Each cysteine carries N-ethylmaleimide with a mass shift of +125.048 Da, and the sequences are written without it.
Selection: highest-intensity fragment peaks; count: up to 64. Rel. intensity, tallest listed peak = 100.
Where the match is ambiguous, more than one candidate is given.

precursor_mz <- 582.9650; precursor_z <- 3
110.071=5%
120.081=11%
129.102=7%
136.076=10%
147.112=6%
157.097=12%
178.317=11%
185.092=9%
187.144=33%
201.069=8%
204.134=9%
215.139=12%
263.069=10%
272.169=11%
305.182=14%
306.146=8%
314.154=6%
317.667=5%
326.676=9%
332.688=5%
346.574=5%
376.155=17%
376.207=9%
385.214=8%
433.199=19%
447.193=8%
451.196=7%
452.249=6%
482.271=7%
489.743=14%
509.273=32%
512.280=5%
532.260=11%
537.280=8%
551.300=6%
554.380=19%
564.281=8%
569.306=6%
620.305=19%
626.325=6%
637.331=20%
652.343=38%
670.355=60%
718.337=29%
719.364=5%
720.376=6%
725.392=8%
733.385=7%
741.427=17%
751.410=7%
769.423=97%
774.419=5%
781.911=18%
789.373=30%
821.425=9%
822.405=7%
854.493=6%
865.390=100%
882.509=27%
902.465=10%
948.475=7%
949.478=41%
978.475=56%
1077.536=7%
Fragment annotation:
147.112 y1+
204.134 y2+
305.182 y3+
452.249 y4+
509.273 y5+
637.331 y6+
865.390 y7+
433.199 y7++
978.475 y8+
489.743 y8++
1077.536 y9+
482.271 b4+
569.306 b5+
670.355 b6+
769.423 b7+
385.214 b7++
882.509 b8+
129.102 y1-H2O+
620.305 y6-NH3+
551.300 b5-H2O+
652.343 b6-H2O+
326.676 b6-H2O++
751.410 b7-H2O+
376.207 b7-H2O++
741.427 a7+
306.146 internal GFT
120.081 imm(F)
Top candidate: LRPDSTVICQGFTGK
Confidence in the match: confident
PTMs: only the fixed ones | Precursor error: -2.2 ppm | Intensity explained: 59% | Neutral mass: 1745.873 Da | Stretches of unproven order: L1-D4

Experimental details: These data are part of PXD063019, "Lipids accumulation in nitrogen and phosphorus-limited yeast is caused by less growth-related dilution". The study covers Yarrowia lipolytica and Rhodotorula toruloides. Sample conditions: strain: IFO0880; material: cells; method: label-free data-dependent acquisition, Orbitrap Fusion Lumos. Enzyme used for proteolysis: trypsin. Ion dissociation was performed by HCD.